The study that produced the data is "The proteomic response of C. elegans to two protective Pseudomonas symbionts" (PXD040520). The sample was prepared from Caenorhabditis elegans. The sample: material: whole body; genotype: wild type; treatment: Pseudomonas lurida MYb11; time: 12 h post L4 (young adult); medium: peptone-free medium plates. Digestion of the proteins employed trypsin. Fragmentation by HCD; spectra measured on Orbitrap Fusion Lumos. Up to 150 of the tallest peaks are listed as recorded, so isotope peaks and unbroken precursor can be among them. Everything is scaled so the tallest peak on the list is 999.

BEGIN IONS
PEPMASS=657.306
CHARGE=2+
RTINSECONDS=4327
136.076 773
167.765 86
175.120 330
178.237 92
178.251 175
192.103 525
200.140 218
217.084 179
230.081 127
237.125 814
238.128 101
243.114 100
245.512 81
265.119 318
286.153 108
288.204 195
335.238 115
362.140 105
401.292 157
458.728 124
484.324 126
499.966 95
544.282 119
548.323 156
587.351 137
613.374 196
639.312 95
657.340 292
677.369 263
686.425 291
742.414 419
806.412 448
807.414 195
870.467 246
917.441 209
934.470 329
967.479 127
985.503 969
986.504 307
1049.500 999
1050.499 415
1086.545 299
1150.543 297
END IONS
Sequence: YTDQEEM[Oxidation]LIR
Confidence: 99%
Modified residues: oxidation on M7; Calculated mass: 1312.5969 Da; Explained intensity: 75%; Bonds covered: 9 of 9; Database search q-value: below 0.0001; Taxon: Caenorhabditis elegans
Identified fragments: y(8) at 1049.50; y(8)-CH4SO at 985.50; a(2) at 237.13; imm. Y at 136.08; y(6) at 806.41; y(6)-CH4SO at 742.41; y(8) 13C at 1050.50; y(1) at 175.12; y(7) at 934.47; b(2) at 265.12; y(8)-CH4SO 13C at 986.50; y(9)-CH4SO at 1086.55; y(9) at 1150.54; y(5) at 677.37; y(7)-CH4SO at 870.47; y(7)-NH3 at 917.44; y(2) at 288.20; y(6) 13C at 807.41; TD internal at 217.08; y(3) at 401.29; y(4) at 548.32; y(4)-CH4SO at 484.32; y(7)-H2O^2 at 458.73; b(3)-H2O at 362.14; a(2) 13C at 238.13